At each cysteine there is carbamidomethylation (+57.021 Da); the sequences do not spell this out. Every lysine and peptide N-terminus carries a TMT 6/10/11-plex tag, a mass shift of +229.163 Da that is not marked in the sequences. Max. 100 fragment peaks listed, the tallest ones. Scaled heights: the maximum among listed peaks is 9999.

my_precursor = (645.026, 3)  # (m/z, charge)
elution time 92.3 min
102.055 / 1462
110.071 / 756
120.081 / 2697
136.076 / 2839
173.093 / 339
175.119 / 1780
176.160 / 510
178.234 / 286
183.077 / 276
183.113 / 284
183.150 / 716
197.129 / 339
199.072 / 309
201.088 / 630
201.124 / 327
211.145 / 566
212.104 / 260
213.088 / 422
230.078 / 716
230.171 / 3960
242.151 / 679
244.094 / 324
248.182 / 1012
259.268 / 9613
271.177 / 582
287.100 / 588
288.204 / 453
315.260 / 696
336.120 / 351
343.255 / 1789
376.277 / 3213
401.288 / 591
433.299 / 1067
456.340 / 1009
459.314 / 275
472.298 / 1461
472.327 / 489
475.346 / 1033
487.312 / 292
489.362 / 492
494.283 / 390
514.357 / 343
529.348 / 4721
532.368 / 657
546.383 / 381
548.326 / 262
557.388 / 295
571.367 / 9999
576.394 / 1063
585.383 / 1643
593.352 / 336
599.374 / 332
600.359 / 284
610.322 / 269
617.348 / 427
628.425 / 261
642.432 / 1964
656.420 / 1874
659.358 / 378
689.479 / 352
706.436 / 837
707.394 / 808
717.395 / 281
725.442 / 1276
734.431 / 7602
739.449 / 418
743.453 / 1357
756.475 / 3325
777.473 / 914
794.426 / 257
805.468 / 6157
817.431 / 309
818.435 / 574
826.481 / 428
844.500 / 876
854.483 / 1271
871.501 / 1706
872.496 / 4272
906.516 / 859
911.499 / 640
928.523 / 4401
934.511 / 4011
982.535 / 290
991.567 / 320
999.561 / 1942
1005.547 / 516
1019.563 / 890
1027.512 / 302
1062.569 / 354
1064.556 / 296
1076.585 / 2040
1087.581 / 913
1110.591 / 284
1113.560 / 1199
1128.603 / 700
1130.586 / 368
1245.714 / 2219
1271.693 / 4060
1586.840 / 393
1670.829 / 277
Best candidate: LLDYAEAGDNIGALLR (confident, 99%)
Backbone bonds with an ion: 15 of 15; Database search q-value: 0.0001; Residues whose order the peaks leave open: none
Fragment matches: 102.055 imm. E | 136.076 imm. Y | 173.093 int(AE-CO) | 175.119 y1 | 183.077 int(AE-H2O) | 201.088 int(AE) | 230.078 int(DN) | 230.171 tag ion | 242.151 int(IGA) | 244.094 int(AGD) | 271.177 y2-NH3 | 287.100 int(GDN) | 288.204 y2 | 315.260 a1 | 343.255 b1 | 401.288 y3 | 456.340 b2 | 472.327 y4 | 529.348 y5 | 571.367 b3 | 642.432 y6 | 706.436 a4 | 734.431 b4 | 739.449 y7-NH3 | 756.475 y7 | 777.473 a5 | 805.468 b5 | 854.483 y8-NH3 | 871.501 y8 | 906.516 a6 | 911.499 y9-NH3 | 928.523 y9 | 934.511 b6 | 982.535 y10-NH3 | 999.561 y10 | 1005.547 b7 | 1062.569 b8 | 1110.591 y11-H2O | 1128.603 y11

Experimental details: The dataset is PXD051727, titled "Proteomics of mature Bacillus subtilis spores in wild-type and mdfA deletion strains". Sample origin: Bacillus subtilis PY79. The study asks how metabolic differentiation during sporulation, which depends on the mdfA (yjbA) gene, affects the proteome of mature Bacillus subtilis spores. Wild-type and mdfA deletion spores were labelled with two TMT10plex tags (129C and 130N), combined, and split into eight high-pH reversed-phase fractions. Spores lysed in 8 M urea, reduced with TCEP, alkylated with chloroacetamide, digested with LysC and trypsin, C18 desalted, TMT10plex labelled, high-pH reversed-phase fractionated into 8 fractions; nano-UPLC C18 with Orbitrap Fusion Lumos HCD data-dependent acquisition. Recorded for this sample: strain: PY79; material: mature spores; extract: high pH reversed-phase peptide fraction; fraction: 4. The digest was prepared with trypsin.